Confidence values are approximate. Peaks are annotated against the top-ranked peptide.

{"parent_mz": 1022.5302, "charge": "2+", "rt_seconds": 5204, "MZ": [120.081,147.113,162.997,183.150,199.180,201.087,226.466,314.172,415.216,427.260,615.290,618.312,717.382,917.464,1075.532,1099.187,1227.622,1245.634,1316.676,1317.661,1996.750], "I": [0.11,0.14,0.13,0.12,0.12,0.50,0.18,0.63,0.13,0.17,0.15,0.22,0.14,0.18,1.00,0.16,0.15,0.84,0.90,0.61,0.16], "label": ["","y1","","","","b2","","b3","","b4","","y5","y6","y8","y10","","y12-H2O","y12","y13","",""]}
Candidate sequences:
1. AELLSDVAGLSAAEVQDVEK (0.99)
Monoisotopic mass: 2043.0372 Da; Matched intensity: 72%; Backbone bonds with an ion: 10 of 19; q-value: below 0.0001; Protein match: J domain-containing protein (A0A3Q7FGC1); Protein positions: 466-485; Species: Solanum lycopersicum; Precursor neutral mass: 2043.046 Da; Order taken from the database: A1-E2, S5-V7, G9-L10, S11-A12, A13-E14, Q16-E19

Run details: The biological material was derived from Solanum lycopersicum. Experimental condition: strain: Micro-Tom; material: stamens from 10 mm floral buds. The digesting enzyme was trypsin. Run on Q Exactive.